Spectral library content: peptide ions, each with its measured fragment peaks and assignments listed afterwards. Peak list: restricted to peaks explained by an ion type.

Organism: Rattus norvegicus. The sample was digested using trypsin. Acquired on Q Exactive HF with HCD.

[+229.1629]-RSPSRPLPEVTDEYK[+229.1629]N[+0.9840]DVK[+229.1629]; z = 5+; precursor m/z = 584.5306
136.076 56 Imm-Y
230.171 60 intact tag
376.276 93 y1
417.246 64 b9^3
450.270 44 b10^3
475.345 87 y2
483.952 48 b11^3
522.293 74 b12^3
531.832 95 y5^2
565.308 45 b13^3
580.927 30 prec-18^5
581.128 56 prec-17^5
581.331 26 prec-17^5+i
590.371 93 y3
613.366 68 y6^2
616.852 32 b9-17^2
625.367 100 b9^2
674.896 44 b10^2
677.886 48 y7^2
705.399 73 y4
735.398 96 y8^2
738.754 19 b15^3
782.938 56 b12^2
785.924 80 y9^2
847.458 30 b13^2
Reliability: 99%

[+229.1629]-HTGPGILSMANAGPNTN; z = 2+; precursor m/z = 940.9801
212.103 70 internal PN
230.170 58 intact tag
313.151 49 internal PNT
367.229 54 b1
370.172 38 internal GPNT
427.194 37 y4-18
428.179 72 y4-17
445.205 100 y4
468.278 30 b2
484.215 33 y5-18
485.201 48 y5-17
487.783 24 b8-18^2
502.225 83 y5
573.263 25 y6
597.830 26 b10^2
654.849 24 b11^2
690.372 43 b12^2
764.467 26 a6
792.458 68 b6
905.545 73 b7
992.574 28 b8
1123.622 49 b9
1194.655 57 b10
1308.694 75 b11
1379.735 74 b12
1436.756 78 b13
Reliability: 99%